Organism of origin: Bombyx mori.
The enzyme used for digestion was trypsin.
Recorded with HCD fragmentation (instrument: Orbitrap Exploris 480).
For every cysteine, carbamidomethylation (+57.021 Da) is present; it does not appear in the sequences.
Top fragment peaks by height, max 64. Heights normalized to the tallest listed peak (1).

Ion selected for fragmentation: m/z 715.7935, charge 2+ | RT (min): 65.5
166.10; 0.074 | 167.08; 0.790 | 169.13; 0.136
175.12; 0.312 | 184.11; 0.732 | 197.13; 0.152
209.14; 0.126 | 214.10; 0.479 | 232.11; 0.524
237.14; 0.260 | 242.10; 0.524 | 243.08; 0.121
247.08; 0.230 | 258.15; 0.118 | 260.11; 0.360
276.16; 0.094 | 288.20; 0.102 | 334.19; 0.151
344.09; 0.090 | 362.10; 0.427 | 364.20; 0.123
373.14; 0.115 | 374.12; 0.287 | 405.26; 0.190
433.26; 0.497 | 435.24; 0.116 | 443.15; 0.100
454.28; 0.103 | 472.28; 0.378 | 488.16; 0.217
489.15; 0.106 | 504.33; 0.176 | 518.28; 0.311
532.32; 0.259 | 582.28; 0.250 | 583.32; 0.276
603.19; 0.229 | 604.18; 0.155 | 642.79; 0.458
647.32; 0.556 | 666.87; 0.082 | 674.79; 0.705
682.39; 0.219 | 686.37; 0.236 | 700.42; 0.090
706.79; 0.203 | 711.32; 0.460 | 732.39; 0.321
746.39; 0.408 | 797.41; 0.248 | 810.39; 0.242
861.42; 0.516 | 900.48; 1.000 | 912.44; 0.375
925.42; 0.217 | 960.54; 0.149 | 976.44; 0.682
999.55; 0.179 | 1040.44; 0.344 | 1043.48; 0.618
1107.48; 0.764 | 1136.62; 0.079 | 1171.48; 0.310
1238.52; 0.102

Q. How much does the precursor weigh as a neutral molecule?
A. Using (m/z − 1.00728) × 2, the mass is 1429.572 Da.

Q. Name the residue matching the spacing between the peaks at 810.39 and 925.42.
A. The observed gap, 115.03, agrees with the residue mass of aspartate (D), 115.03.

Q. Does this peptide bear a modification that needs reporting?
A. Yes. Mods: oxidation on M8 and oxidation on M9.

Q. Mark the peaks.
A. {"y1": 175.12, "y2": 288.20, "y3": 435.24, "y4": 582.28, "y5": 711.32, "y6": 810.39, "y7": 925.42, "y8": 1040.44, "y9": 1171.48, "b2": 260.11, "y4-CH4SO": 518.28, "y5-CH4SO": 647.32, "y6-CH4SO": 746.39, "y7-CH4SO": 861.42, "y8-CH4SO": 976.44, "y9-CH4SO": 1107.48, "y10-CH4SO": 1238.52, "b2-H2O": 242.10, "b2-NH3": 243.08, "b3-H2O": 373.14, "b3-NH3": 374.12, "b4-H2O": 488.16, "b4-NH3": 489.15, "b5-H2O": 603.19, "b5-NH3": 604.18, "a2": 232.11, "p-H2O 2+": 706.79, "internal-MDD": 362.10}

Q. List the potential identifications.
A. QMMDDVEM[+15.9949]M[+15.9949]IR
Confidence: firm
Close rivals: none in contention
Probably mixed in: VPVHVPAPYPVEK, charge 2, m/z 716.40; its peaks: b2 197.13, y2 276.16, b4 433.26, y4 472.28, b5 532.32, b7 700.42, y6 732.39, y8 900.48, b9 960.54, y9 999.55, y10 1136.62